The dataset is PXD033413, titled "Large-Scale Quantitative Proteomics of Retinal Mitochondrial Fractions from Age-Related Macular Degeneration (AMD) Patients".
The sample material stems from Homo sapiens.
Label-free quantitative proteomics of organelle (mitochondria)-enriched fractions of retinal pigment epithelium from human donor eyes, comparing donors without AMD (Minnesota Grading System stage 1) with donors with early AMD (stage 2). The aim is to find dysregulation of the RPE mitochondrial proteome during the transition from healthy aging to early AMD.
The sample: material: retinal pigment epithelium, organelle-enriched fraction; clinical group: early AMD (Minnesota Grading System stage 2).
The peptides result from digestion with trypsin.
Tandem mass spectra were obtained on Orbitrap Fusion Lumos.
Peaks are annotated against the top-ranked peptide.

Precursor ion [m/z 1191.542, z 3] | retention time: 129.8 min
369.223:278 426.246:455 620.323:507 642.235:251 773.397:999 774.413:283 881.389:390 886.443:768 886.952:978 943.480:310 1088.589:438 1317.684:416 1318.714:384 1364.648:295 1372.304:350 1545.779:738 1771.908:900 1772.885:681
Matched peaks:
369.223  y3
426.246  y4
620.323  y5
1088.589  y9
1317.684  y12
1545.779  y14
773.397  y14^2+
886.443  y16^2+
642.235  b6-H2O
886.952  y16^2+ isotope
Matches:
  VDSDDQWGEYSC[Carbamidomethyl]VFLPEPMGTANIQLH[Carbamidomethyl]GPPR	0.40